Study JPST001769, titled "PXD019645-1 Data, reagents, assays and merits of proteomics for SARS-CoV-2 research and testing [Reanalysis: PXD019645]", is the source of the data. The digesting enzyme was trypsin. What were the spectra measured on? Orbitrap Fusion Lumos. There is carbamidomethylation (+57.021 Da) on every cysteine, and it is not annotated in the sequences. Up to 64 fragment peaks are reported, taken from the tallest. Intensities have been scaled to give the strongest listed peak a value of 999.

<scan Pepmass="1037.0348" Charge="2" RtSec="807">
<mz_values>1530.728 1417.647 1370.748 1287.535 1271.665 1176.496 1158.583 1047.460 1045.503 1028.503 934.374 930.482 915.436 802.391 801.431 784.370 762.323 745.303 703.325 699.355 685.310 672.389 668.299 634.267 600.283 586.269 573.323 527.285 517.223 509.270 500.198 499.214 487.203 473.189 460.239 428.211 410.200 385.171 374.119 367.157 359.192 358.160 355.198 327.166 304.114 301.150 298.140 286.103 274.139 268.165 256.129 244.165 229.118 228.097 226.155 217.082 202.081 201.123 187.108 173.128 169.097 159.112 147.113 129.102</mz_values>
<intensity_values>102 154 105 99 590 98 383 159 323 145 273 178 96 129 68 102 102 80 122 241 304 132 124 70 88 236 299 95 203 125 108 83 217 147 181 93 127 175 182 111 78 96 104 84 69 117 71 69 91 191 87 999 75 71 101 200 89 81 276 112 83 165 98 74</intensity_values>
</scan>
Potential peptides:
1) VSVSESNVLLDEEVLTDPK	0.99
Elemental formula: C89H149N21O35
Theoretical neutral mass: 2072.0525 Da
Backbone bonds with an ion: 13 of 18
Observed mass: 2072.055 Da
Stretches of unproven order: V1-S2, V3-N7
Fragment assignments:
ion	m/z
y1	147.113
y2	244.165
y3	359.192
y4	460.239
y5	573.323
y6	672.389
y7	801.431
y8	930.482
y9	1045.503
y10	1158.583
y11	1271.665
y12	1370.748
b2	187.108
b7	703.325
b8	802.391
y1-H2O	129.102
y2-H2O	226.155
b2-H2O	169.097
b3-H2O	268.165
b4-H2O	355.198
b7-H2O	685.310
a2	159.112
int(LD-CO)	201.123
int(SN)	202.081
int(SE)	217.082
int(LD)	229.118
int(SVS-H2O)	256.129
int(SVS)	274.139
int(SES-H2O)	286.103
int(SNV)	301.150
int(SES)	304.114
int(LDE)	358.160
int(DEE)	374.119
int(DEEV)	473.189
int(LDEE)	487.203